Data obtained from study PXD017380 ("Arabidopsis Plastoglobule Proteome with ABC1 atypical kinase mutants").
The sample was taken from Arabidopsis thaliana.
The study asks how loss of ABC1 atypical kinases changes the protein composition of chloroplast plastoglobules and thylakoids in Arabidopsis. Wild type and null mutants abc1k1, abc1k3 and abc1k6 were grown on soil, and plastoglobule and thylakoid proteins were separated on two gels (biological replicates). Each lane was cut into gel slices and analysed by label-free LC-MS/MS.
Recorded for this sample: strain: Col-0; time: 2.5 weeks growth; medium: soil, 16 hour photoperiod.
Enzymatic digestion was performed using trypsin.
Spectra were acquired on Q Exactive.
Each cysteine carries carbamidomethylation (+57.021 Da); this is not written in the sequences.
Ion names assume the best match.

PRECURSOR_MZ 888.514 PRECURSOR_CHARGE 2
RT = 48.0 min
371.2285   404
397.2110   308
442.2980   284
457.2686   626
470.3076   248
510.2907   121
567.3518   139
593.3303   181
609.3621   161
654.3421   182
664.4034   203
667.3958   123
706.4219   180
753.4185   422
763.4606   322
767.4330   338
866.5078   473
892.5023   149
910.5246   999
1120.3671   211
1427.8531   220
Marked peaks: 371.2285 [b4+]; 397.2110 [internal-PDAI]; 457.2686 [y4+]; 567.3518 [b6+]; 593.3303 [internal-PDAIPV]; 753.4185 [b8+]; 866.5078 [b9+]; 892.5023 [y9-H2O+]; 910.5246 [y9+]
ID: IVTGVPDAIPVIGSPLVE
Reliability: 0.90
PTMs: none; Molecular formula: C82H138N18O25; Bonds covered: 5 of 17; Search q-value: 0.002; Protein match: Cytochrome b6 (petB, P56773); Species: Arabidopsis thaliana; Observed mass: 1775.013 Da; Peptide ends: one end was not made by the enzyme